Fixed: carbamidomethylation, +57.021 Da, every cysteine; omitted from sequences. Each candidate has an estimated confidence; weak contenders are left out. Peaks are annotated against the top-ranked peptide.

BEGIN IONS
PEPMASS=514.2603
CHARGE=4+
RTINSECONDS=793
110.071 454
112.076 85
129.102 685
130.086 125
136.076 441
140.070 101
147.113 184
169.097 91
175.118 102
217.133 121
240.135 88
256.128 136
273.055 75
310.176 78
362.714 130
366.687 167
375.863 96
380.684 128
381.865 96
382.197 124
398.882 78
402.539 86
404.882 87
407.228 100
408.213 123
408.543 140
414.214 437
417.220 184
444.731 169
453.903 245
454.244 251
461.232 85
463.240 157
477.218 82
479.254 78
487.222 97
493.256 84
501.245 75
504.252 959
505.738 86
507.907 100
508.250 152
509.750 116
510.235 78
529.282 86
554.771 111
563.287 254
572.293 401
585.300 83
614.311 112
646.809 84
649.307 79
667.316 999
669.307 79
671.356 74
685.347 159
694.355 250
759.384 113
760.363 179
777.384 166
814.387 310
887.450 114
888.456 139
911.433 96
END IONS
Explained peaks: 175.118 [y1], 417.220 [y3], 504.252 [y4], 667.316 [y5], 814.387 [y6], 911.433 [y7], 479.254 [b4], 760.363 [b7], 380.684 [b7²⁺], 888.456 [b8], 444.731 [b8²⁺], 493.256 [b9²⁺], 572.293 [b11²⁺], 381.865 [b11³⁺], 414.214 [b12³⁺], 694.355 [b13²⁺], 463.240 [b13³⁺], 487.222 [y4-NH3], 649.307 [y5-H2O], 461.232 [b4-H2O], 563.287 [b11-H2O²⁺], 685.347 [b13-H2O²⁺], 509.750 [precursor-H2O⁴⁺], 169.097 [internal PA], 256.128 [internal PAS], 110.071 [imm(H)], 136.076 [imm(Y)], 382.197 [b11³⁺ 13C]
Peptide call: HRQGSGHKPASPFYSQNR 0.90
Elemental formula: C88H132N32O26
Precursor mass error: +6.3 ppm
Bond coverage: 10 of 17
Neutral mass: 2053.012 Da
Order not shown by the fragments: H1-G4, S5-H7, A10-S11, Q16-N17

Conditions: Conditions of this sample: run type: standard. MS/MS fragmentation: HCD. Material: synthetic peptides.